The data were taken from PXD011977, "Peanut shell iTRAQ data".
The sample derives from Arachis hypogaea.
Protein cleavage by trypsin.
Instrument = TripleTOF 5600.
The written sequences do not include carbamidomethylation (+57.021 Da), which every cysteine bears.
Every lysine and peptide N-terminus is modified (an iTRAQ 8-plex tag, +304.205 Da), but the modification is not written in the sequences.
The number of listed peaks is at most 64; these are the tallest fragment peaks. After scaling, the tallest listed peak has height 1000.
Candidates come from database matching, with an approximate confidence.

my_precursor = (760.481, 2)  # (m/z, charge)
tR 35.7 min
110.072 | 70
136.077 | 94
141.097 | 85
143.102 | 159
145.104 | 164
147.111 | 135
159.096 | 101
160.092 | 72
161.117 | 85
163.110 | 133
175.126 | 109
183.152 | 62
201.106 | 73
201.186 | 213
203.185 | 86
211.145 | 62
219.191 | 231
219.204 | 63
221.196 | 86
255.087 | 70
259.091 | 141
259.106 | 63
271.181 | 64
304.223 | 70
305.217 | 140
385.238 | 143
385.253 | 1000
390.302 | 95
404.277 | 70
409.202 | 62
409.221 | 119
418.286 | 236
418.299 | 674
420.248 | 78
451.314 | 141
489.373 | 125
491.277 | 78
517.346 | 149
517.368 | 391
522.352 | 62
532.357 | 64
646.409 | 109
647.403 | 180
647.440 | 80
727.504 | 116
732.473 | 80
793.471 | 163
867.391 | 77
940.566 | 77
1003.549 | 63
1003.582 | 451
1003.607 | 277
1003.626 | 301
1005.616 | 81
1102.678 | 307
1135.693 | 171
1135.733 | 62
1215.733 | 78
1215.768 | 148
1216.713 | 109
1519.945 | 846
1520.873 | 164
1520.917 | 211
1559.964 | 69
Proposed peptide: LVPLPPVDPLR
Probability correct: 90%
PTMs: only the fixed ones; Formula: C65[13C]7H122N17[15N]O17; Calculated mass: 1518.9441 Da; Bonds covered: 4 of 10; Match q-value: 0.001; Protein: Amine oxidase (Ahy_B03g068718, A0A445AAM6); Species: Arachis hypogaea; Residues whose order the peaks leave open: P3-L4, P5-D8, P9-R11
Labelled peaks: 271.181 = y(2)-NH3, 385.253 = y(3), 390.302 = a(1), 418.299 = b(1), 489.373 = a(2), 517.368 = b(2), 727.504 = b(4), 793.471 = y(7), 1003.582 = y(9), 1102.678 = y(10), 1135.693 = b(8)